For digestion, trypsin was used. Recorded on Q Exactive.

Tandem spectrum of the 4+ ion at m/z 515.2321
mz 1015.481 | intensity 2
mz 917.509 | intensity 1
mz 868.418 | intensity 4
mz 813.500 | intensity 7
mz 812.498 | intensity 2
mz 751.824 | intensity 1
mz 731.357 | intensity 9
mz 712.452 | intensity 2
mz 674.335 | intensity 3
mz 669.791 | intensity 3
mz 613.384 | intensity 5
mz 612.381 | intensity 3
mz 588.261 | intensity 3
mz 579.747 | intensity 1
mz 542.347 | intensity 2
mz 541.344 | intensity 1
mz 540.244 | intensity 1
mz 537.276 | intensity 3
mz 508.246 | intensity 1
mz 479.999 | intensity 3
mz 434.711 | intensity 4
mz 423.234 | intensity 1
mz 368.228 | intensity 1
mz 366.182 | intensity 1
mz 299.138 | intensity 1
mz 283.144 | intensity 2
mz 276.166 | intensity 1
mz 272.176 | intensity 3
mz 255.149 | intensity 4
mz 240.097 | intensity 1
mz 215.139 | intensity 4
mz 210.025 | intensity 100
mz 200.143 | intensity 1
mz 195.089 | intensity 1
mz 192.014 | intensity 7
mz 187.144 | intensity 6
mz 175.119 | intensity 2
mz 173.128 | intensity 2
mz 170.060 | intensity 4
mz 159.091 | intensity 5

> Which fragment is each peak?
- imm. W, 159.091
- y1, 175.119
- a2, 272.176
- y2, 276.166
- y6^2+, 366.182
- y3, 423.234
- y7^2+, 434.711
- y8^2+, 508.246
- y4, 537.276
- b4-NH3, 540.244
- y9-NH3^2+, 579.747
- y9^2+, 588.261
- y10^2+, 669.791
- y5, 674.335
- y6, 731.357
- y7, 868.418
- y8, 1015.481

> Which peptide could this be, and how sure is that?
* WLEQYYC[Carbamidomethyl]FHGHNFTR, probability 99%